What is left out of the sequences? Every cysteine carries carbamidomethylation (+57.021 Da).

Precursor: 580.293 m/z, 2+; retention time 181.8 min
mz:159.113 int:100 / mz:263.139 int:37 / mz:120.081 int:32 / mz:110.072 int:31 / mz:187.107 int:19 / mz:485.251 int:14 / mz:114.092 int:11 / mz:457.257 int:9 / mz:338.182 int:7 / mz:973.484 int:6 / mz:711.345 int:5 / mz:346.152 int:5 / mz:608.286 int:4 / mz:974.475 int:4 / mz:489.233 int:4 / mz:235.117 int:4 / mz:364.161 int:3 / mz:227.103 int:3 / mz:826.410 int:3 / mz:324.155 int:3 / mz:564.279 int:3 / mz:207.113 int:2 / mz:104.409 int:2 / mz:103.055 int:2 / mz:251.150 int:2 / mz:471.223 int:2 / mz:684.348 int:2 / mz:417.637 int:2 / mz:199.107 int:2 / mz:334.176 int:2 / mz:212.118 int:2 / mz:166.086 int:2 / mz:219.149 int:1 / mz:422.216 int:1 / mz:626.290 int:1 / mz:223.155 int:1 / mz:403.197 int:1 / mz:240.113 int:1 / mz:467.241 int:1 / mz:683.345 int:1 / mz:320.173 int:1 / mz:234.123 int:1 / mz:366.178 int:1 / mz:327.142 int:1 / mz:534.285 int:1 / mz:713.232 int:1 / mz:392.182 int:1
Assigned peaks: y1 +F = 166.086; y2 +P = 263.139; y3 +E = 392.182; y4 +P = 489.233; y5 +H = 626.290; y7 +SI = 826.410; y8 +F = 973.484; b2 +SV = 187.107; b3 +F = 334.176; b5 +SI = 534.285; y4-18 = 471.223; y5-18 = 608.286; b4-18 = 403.197; a2 = 159.113; internal-PE-28 = 199.107; internal-IH-28 = 223.155; internal-PE = 227.103; internal-HP = 235.117; internal-IH = 251.150; internal-SIH-18 = 320.173; internal-PEP = 324.155; internal-SIH = 338.182; internal-HPE-18 = 346.152; internal-HPE = 364.161; internal-FSIH = 485.251; imm(H) = 110.072; imm(F) = 120.081
Best hit: SVFSIHPEPF
Est. probability: 99%
Modified residues: none | Formula: C56H78N12O15 | Theoretical neutral mass: 1158.5710 Da | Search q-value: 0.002 | From protein: TRAP transporter solute receptor, TAXI family (L490_3055, A0ABR4RBG6) | Organism: Bordetella bronchiseptica | Measured neutral mass: 1158.571 Da | Peptide ends: one end was not made by the enzyme

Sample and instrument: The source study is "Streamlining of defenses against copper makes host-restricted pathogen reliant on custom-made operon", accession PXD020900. The origin of the sample is Bordetella bronchiseptica. Digestion enzyme: trypsin. For these measurements the instrument was Q Exactive.